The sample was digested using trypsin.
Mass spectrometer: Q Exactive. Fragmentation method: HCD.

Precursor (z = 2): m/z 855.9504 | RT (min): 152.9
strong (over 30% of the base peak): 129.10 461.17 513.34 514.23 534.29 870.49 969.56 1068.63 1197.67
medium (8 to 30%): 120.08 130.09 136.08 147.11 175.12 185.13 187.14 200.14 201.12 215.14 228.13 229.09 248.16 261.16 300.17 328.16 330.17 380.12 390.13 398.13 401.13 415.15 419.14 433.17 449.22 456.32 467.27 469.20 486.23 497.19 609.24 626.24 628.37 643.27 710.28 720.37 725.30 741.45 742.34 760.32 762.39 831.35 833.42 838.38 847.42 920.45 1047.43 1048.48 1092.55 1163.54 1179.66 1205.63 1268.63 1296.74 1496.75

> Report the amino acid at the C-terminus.
That is lysine (K).

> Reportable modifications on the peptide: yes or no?
The answer is no.

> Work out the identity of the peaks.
{"1197.67": "y11", "969.56": "y9", "1068.63": "y10", "513.34": "y5", "870.49": "y8", "129.10": "y1-H2O", "514.23": "b6", "398.13": "b5-NH3", "497.19": "b6-NH3", "741.45": "y7", "147.11": "y1", "628.37": "y6", "1296.74": "y12", "626.24": "b7-NH3", "415.15": "b5", "486.23": "a6", "742.34": "b8", "643.27": "b7", "229.09": "int. GGN", "130.09": "y1-NH3", "1179.66": "y11-H2O", "328.16": "int. GGNV", "456.32": "y4"}

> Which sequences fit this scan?
ADGGNVEVVELDGPIVK 0.99

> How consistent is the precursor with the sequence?
Calc. m/z 855.9491, error +1.6 ppm.